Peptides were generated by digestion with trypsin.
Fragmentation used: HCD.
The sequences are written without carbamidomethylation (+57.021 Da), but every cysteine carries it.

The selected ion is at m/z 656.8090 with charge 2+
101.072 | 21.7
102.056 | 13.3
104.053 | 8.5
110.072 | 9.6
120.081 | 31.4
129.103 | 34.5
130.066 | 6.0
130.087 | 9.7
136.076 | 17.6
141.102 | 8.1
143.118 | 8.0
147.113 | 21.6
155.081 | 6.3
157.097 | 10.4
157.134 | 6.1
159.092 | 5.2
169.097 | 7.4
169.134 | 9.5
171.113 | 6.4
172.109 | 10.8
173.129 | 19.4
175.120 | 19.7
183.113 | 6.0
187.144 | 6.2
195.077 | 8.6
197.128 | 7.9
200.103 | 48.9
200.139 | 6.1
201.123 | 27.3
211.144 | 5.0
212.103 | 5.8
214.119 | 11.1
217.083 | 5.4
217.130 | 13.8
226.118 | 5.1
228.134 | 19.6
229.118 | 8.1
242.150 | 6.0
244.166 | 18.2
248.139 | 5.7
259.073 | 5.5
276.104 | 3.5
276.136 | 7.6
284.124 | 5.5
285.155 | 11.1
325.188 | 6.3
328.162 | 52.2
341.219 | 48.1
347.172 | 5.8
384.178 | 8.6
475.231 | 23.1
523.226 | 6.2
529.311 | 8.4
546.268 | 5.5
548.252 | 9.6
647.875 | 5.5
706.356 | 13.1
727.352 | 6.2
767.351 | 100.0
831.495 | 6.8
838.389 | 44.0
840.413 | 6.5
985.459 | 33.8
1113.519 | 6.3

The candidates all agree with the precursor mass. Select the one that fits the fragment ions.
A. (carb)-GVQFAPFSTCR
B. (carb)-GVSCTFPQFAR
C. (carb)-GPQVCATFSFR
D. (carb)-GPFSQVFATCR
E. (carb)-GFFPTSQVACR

A - (carb)-GVQFAPFSTCR.

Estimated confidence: 99%
Assigned peaks:
101.072  imm. Q
120.081  imm. F
141.102  int AP-28
169.097  int AP
172.109  a2
175.120  y1
200.103  b2
200.139  int VQ-28
228.134  int VQ
248.139  int QF-28
276.136  int QF
328.162  b3
347.172  int QFA
384.178  y6^2
475.231  b4
523.226  y4
546.268  b5
548.252  y9-18^2
767.351  y6
838.389  y7
985.459  y8
1113.519  y9